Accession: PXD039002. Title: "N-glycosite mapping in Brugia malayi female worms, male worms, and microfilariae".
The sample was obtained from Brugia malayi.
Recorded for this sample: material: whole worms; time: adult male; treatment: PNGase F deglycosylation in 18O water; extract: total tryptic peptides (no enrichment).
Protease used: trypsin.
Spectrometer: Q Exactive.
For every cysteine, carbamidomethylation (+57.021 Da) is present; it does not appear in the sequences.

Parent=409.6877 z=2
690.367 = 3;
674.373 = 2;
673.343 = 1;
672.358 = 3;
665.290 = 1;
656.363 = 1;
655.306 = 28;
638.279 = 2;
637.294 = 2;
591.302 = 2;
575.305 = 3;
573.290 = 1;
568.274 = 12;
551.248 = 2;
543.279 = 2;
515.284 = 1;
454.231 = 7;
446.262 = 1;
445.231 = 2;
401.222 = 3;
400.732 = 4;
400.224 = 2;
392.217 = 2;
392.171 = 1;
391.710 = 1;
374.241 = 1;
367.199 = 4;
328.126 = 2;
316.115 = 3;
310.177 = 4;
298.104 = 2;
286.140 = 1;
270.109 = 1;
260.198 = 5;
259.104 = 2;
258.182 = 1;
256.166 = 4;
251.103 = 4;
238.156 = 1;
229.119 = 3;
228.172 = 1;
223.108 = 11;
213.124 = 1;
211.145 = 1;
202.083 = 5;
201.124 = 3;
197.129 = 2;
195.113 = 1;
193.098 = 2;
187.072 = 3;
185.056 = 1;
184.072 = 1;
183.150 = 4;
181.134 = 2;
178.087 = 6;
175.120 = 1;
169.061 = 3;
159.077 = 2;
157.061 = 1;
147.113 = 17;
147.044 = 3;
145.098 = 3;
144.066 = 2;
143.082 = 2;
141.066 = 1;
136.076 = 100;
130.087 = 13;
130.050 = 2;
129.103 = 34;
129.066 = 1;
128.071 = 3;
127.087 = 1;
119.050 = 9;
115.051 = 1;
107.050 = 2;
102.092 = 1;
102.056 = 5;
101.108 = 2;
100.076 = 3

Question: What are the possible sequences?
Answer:
1. YSNSGYK [99%]

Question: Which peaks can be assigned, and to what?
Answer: {"y1": 147.113, "y2": 310.177, "y3": 367.199, "y4": 454.231, "y5": 568.274, "y6": 655.306, "b2": 251.103, "y1-H2O": 129.103, "y1-NH3": 130.087, "y5-NH3": 551.248, "y6-H2O": 637.294, "y6-NH3": 638.279, "a2": 223.108, "int. SN-H2O": 184.072, "int. SN": 202.083, "int. NSG": 259.104, "imm. K": 101.108, "imm. Y": 136.076}